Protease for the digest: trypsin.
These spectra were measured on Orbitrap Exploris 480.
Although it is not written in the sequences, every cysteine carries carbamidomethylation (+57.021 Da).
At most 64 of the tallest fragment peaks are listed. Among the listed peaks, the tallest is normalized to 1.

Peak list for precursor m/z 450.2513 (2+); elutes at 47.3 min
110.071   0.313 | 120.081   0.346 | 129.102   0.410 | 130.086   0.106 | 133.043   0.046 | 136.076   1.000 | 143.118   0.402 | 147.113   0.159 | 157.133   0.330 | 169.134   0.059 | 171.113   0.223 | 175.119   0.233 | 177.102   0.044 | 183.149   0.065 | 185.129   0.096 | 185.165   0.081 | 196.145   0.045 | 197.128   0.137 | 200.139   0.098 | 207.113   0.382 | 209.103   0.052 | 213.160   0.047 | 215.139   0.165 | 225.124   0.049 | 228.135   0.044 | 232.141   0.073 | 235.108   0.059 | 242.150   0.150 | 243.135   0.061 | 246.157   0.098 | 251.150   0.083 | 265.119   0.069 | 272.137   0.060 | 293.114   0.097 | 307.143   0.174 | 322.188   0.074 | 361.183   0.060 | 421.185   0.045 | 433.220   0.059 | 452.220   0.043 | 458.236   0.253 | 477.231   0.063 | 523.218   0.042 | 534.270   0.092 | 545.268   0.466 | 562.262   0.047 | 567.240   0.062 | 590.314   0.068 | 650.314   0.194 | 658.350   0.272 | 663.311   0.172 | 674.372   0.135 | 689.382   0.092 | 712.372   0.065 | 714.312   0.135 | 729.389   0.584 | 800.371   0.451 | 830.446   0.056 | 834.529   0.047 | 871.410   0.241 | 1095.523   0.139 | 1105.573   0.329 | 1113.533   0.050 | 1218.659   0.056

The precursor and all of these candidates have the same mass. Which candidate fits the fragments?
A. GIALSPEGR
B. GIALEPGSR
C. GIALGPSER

A, i.e. GIALSPEGR. b and y ions matched to peaks: 9 for A, 6 for B and 6 for C.

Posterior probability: 99%
Annotation:
- a(2), 143.118
- b(2), 171.113
- y(1), 175.119
- y(2), 232.141
- b(3), 242.150
- y(3), 361.183
- y(4), 458.236
- y(5), 545.268
- y(6), 658.350
- y(7), 729.389